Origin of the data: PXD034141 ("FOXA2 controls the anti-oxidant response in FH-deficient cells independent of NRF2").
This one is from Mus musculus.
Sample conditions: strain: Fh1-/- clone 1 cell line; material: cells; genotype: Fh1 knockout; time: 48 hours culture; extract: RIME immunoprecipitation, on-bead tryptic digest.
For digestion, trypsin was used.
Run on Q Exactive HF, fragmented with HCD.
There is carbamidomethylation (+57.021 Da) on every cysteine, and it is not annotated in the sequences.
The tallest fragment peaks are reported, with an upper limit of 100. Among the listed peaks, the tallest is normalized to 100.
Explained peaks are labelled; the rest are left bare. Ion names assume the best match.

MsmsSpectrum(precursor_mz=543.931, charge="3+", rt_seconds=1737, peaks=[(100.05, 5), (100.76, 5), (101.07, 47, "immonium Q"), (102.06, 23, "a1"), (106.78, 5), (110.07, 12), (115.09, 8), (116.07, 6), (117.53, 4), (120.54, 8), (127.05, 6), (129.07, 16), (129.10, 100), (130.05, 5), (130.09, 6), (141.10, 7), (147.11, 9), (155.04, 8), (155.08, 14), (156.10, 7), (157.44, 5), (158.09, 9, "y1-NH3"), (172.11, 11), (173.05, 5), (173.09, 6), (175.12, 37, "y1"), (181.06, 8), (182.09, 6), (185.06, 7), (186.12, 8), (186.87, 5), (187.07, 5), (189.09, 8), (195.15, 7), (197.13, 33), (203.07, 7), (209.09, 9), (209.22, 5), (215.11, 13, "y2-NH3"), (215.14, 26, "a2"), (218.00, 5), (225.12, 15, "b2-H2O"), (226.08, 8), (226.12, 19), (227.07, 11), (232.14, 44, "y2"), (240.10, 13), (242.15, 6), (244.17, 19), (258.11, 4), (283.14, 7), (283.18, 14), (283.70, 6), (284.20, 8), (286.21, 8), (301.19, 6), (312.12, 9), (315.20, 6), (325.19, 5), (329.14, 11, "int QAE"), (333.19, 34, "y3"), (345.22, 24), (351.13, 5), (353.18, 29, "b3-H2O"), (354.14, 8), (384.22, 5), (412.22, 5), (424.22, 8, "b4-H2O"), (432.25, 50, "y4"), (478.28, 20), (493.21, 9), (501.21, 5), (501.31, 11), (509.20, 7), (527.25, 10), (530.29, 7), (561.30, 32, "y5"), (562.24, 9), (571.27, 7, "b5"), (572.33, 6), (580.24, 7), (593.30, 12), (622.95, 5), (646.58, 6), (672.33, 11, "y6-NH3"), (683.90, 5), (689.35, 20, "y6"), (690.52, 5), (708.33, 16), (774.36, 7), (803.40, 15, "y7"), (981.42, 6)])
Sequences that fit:
* ELQAEQQNQEVTGR (0.99)
Calculated mass: 1628.7754 Da
Bonds covered: 8 of 13
From protein: Cingulin (Cgn, P59242)
Location: 631-644
Organism: Mus musculus
Order taken from the database: E1-E5